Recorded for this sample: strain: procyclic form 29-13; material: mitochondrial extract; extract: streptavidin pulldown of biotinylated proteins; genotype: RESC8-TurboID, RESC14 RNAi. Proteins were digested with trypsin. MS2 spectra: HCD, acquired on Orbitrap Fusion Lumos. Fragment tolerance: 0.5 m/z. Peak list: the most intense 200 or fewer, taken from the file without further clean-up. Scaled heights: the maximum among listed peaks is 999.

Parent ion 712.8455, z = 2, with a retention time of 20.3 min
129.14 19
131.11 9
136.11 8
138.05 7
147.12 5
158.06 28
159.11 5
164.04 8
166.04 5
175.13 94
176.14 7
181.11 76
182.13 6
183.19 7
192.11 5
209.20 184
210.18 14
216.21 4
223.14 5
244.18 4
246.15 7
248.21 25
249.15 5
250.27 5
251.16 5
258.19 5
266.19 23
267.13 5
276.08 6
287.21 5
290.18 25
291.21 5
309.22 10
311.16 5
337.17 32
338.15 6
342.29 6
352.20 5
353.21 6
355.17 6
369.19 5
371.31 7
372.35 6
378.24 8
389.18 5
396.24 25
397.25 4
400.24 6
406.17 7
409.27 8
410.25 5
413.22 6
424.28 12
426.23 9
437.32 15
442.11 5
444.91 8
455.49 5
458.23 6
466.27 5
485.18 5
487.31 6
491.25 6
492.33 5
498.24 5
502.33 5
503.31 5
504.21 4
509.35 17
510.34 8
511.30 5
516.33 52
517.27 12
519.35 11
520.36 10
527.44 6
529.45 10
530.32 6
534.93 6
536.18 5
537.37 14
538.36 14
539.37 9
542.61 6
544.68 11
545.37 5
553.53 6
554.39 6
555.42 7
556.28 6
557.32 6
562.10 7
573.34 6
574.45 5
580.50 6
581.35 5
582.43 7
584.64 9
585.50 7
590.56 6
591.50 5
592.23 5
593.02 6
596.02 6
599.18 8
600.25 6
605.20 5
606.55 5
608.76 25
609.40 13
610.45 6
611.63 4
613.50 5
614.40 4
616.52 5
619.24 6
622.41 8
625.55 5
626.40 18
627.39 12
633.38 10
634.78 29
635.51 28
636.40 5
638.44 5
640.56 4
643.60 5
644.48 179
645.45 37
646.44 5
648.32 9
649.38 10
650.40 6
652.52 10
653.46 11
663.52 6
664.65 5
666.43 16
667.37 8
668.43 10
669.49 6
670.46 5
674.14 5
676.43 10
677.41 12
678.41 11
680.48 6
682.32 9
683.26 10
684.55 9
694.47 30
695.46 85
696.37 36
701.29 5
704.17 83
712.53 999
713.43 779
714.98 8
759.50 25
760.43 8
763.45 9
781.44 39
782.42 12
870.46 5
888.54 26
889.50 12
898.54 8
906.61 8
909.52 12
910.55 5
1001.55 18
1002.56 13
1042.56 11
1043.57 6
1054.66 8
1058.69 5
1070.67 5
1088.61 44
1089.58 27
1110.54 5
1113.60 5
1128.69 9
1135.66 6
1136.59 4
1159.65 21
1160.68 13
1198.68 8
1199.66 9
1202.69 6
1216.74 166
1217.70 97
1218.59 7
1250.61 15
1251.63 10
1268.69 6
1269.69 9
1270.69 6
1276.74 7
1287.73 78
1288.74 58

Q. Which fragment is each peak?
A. y1+ 175.13 | y2+ 290.18 | y4+ 516.33 | y5+ 644.48 | y6+ 759.50 | y7+ 888.54 | y8+ 1001.55 | y9+ 1088.61 | y10+ 1159.65 | y11+ 1216.74 | y11++ 608.76 | y12+ 1287.73 | b2+ 209.20 | b3+ 266.19 | b4+ 337.17 | b5+ 424.28 | b6+ 537.37 | b7+ 666.43 | b8+ 781.44 | b9+ 909.52 | b11+ 1135.66 | b12+ 1250.61 | y5-H2O+ 626.40 | y7-H2O+ 870.46 | y11-H2O+ 1198.68 | y12-H2O+ 1269.69 | y12-H2O++ 635.51 | b3-H2O+ 248.21 | b6-H2O+ 519.35 | b8-H2O+ 763.45 | a2+ 181.11 | a4+ 309.22 | a5+ 396.24 | a6+ 509.35 | precursor-H2O++ 704.17 | y4+ isotope 517.27 | y5+ isotope 645.45 | b7+ isotope 667.37 | y6+ isotope 760.43 | b8+ isotope 782.42 | y7+ isotope 889.50 | b9+ isotope 910.55 | y8+ isotope 1002.56 | y9+ isotope 1089.58 | b11+ isotope 1136.59 | y10+ isotope 1160.68 | y11+ isotope 1217.70 | b12+ isotope 1251.63 | y12-H2O+ isotope 1270.69 | y12+ isotope 1288.74

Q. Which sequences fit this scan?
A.
* HAGASLEDKPEDR [secure]

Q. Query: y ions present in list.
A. y1, y2, y4, y5, y6, y7, y8, y9, y10, y11 and y12.

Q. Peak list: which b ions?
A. b2, b3, b4, b5, b6, b7, b8, b9, b11 and b12.

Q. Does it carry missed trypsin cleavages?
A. Zero missed sites.